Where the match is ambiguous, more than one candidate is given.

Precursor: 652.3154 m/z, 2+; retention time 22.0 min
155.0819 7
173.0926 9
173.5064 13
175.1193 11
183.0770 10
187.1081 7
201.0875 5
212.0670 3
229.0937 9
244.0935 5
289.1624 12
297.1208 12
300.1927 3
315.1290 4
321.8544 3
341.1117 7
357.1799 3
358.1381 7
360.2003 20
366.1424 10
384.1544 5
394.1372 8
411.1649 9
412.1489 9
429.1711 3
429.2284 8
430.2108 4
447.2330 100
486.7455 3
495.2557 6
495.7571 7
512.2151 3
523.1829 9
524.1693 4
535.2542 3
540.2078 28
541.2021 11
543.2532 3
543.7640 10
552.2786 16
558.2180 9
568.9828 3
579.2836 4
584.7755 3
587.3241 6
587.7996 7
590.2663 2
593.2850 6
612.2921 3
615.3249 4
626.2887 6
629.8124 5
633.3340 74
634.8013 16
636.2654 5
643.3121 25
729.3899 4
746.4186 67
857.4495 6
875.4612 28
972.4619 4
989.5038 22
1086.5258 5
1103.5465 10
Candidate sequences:
* EANNELK[+58.0055]SANR 0.75
Fragment matches: [(175.1193, "y1"), (289.1624, "y2"), (360.2003, "y3"), (447.2330, "y4"), (633.3340, "y5"), (746.4186, "y6"), (875.4612, "y7"), (989.5038, "y8"), (495.2557, "y8^2"), (1103.5465, "y9"), (552.2786, "y9^2"), (587.7996, "y10^2"), (201.0875, "b2"), (315.1290, "b3"), (429.1711, "b4"), (558.2180, "b5"), (430.2108, "y4-17"), (615.3249, "y5-18"), (729.3899, "y6-17"), (857.4495, "y7-18"), (486.7455, "y8-17^2"), (1086.5258, "y9-17"), (543.7640, "y9-17^2"), (579.2836, "y10-17^2"), (183.0770, "b2-18"), (297.1208, "b3-18"), (411.1649, "b4-18"), (412.1489, "b4-17"), (540.2078, "b5-18"), (173.0926, "a2"), (643.3121, "parent-18^2"), (229.0937, "NN internal"), (244.0935, "NE internal"), (300.1927, "LK[+58.0055] internal"), (357.1799, "NEL internal"), (358.1381, "NNE internal"), (495.7571, "y8^2 isotope")]

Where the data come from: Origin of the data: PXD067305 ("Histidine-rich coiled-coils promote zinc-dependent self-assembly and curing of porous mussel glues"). Biological source: Mytilus edulis. The proteins underwent trypsin digestion. Instrument used: Orbitrap Fusion.